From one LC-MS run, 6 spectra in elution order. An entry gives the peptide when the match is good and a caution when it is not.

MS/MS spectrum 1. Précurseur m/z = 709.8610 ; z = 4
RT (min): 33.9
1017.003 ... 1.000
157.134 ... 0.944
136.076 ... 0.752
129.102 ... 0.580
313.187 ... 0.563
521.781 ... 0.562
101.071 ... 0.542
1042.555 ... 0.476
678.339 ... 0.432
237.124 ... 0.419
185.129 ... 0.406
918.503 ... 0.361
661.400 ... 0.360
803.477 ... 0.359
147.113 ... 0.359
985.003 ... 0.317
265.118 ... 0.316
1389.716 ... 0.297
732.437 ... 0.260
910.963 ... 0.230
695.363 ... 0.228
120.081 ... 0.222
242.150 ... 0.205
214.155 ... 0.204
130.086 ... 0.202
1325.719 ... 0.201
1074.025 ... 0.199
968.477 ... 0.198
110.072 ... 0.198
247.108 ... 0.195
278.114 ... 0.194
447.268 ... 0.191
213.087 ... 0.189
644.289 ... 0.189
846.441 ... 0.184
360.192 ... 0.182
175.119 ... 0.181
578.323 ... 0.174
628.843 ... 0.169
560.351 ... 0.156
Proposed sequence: AIQLTYNPDESSKPNM(+15.99)IDAATLK(+57.02)SR (0.65) or AIQLTYNPDESSKP(+15.99)NMIDAATLK(+57.02)SR (0.05)
These differ only in where the modification sits.
Ions assigned (first sequence): 1017.003 y18++, 157.134 a2, 136.076 immonium Y, 313.187 b3, 101.071 immonium Q, 678.339 y18+++, 237.124 internal TY-CO, 185.129 b2, 918.503 y8, 661.400 y5, 803.477 y7, 985.003 y18-CH4SO++, 265.118 internal TY, 1389.716 y12, 732.437 y6, 910.963 y16++, 695.363 y12++, 242.150 internal IQ, 214.155 internal IQ-CO, 1325.719 y12-CH4SO, 1074.025 y19++, 968.477 y17++, 247.108 internal TY-H2O, 278.114 internal YN, 447.268 y3, 213.087 internal PD, 644.289 internal PDESSK, 846.441 y15++, 175.119 y1, 560.351 y4

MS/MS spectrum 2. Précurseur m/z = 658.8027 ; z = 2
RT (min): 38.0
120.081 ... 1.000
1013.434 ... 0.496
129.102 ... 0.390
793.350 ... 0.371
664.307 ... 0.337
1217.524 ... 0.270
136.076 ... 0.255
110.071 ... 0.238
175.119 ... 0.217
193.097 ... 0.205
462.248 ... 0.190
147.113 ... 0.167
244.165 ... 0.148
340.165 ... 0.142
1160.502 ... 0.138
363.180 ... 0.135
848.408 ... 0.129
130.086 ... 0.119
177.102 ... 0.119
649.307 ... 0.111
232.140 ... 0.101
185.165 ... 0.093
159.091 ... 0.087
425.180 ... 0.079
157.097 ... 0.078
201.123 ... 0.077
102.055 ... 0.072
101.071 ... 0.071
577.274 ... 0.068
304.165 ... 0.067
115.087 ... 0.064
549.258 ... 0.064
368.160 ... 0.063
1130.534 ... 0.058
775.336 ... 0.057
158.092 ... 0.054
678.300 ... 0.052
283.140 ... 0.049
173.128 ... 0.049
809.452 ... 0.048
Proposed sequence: not identified

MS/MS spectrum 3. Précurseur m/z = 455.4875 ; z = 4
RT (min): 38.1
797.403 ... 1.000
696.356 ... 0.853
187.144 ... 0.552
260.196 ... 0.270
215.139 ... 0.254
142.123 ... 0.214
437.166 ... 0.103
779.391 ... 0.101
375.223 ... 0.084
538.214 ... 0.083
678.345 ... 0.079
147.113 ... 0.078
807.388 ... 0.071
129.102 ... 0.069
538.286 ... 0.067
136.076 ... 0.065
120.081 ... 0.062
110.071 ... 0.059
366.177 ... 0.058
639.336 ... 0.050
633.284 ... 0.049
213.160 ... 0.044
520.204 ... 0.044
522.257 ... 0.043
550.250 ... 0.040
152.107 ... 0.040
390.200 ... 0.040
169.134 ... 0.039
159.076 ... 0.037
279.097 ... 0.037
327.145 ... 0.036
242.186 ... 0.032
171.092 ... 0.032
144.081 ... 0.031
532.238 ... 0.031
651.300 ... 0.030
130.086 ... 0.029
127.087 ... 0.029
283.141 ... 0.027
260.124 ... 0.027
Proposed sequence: unknown

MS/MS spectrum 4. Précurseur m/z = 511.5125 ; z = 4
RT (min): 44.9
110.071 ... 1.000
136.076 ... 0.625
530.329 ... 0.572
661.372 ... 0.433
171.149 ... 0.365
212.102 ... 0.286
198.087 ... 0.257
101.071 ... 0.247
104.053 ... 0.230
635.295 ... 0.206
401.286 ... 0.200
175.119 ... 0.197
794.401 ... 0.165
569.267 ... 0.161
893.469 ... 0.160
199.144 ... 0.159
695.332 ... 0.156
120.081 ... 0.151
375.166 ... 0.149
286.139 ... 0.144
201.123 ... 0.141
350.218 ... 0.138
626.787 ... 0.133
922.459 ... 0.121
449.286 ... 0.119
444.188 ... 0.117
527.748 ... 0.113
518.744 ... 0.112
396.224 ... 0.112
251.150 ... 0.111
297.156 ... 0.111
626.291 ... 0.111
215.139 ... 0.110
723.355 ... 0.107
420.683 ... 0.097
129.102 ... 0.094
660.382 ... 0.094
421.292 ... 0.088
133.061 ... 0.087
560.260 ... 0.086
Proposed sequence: NNK(+57.02)DSHSLTTNIMEILR (0.20) or (+57.02)-NNKDSHSLTTNIMEILR (0.10) or NNKDSH(+57.02)SLTTNIMEILR (0.05)
These differ only in where the modification sits.
Ions assigned (first sequence): 110.071 immonium H, 530.329 y4, 661.372 y5, 104.053 immonium M, 635.295 b11++, 401.286 y3, 175.119 y1, 569.267 b10-H2O++, 201.123 internal SL, 626.787 b11-NH3++, 527.748 b9++, 518.744 b9-H2O++, 626.291 b11-H2O++, 215.139 internal LT, 420.683 b7++

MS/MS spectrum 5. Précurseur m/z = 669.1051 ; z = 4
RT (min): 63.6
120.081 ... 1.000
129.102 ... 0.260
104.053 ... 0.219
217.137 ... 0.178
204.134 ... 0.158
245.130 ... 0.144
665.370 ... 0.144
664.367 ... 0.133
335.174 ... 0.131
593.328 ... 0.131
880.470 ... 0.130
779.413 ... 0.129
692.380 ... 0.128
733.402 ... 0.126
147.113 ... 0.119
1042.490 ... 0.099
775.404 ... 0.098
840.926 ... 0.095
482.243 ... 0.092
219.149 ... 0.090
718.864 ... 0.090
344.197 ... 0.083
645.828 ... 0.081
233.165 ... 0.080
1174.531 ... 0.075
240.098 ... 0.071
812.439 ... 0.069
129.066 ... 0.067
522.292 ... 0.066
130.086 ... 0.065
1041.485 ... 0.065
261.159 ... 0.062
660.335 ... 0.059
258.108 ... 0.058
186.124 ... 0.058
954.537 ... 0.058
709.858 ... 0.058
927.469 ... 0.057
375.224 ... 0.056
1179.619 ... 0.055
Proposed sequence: FNKPFVFLMIEQNTK(+57.02)SPLFMGK (0.70)
Ions assigned: 120.081 immonium F, 129.102 y1-H2O, 104.053 immonium M, 204.134 y2, 245.130 internal PF, 335.174 y3, 880.470 b7, 779.413 y7, 692.380 y6, 733.402 b6, 147.113 y1, 775.404 y13++, 840.926 y14++, 482.243 y4, 718.864 y12++, 344.197 internal PFV, 645.828 y11-NH3++, 233.165 internal FL-CO, 240.098 internal EQ-H2O, 130.086 y1-NH3, 261.159 internal FL, 258.108 internal EQ, 186.124 y2-H2O, 709.858 y12-H2O++, 1179.619 y10

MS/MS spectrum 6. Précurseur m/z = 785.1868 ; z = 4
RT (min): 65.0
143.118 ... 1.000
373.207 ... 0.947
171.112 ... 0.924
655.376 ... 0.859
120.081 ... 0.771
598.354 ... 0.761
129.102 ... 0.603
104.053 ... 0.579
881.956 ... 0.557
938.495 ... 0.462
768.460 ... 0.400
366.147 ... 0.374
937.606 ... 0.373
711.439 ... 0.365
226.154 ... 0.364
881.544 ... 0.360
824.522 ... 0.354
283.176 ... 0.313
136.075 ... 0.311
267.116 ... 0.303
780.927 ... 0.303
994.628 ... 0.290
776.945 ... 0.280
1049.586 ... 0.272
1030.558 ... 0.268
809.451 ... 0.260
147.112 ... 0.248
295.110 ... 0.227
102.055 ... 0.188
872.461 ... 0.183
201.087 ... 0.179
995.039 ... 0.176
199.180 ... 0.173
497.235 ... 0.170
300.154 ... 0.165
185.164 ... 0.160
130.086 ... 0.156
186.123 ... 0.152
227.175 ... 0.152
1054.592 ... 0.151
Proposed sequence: VAEGTQVLELPFK(+57.02)GDDITMVLILPKPEK (0.20) or VAEGTQVLELPFKGDDITMVLILPK(+57.02)PEK (0.10)
These differ only in where the modification sits.
Ions assigned (first sequence): 143.118 a2, 373.207 y3, 171.112 b2, 120.081 immonium F, 598.354 y5, 129.102 y1-H2O, 104.053 immonium M, 937.606 y8, 711.439 y6, 226.154 internal PK, 824.522 y7, 780.927 parent-NH3++++, 1049.586 y18++, 147.112 y1, 102.055 immonium E, 201.087 internal AE, 199.180 internal LI-CO, 300.154 b3, 130.086 y1-NH3, 227.175 internal LI

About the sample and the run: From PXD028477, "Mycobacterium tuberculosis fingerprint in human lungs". The study covers Homo sapiens and Mycobacterium tuberculosis H37Rv. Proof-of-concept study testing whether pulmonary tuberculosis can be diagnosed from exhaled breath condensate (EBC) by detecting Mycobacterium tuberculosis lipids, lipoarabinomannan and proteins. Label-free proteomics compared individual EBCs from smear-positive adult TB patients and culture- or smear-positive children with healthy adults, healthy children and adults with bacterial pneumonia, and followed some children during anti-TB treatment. The sample: material: exhaled breath condensate; extract: total protein, trypsin digest. Enzyme: trypsin. The mass spectrometer used for acquisition was Q Exactive HF-X.